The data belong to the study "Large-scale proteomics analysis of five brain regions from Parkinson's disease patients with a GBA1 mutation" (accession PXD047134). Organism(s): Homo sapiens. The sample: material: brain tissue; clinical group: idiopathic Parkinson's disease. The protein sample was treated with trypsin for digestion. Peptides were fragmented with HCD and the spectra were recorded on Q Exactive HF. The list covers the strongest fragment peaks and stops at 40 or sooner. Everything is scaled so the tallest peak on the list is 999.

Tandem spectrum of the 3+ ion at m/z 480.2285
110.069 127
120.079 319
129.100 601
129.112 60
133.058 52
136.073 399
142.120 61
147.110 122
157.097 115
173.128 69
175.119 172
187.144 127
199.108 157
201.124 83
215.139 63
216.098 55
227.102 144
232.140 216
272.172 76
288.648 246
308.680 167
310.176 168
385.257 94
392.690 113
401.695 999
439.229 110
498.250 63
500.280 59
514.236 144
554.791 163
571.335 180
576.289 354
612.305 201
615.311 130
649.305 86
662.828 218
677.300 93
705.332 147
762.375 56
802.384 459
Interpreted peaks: imm F (120.079); a1 (129.112); imm Y (136.073); y1 (175.119); y2 (272.172); y3 (385.257); y4 (500.280); b4 (514.236); y5 (615.311); a5 (649.305); b5 (677.300); y6 (762.375)
Best match: RNENYFDDIPR (0.99)
Chemical formula: C62H91N19O21
Precursor error: -0.0 ppm
Backbone bonds with an ion: 7 of 10
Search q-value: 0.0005
Measured neutral mass: 1437.664 Da
Order not fixed by the main ion series: R1-N4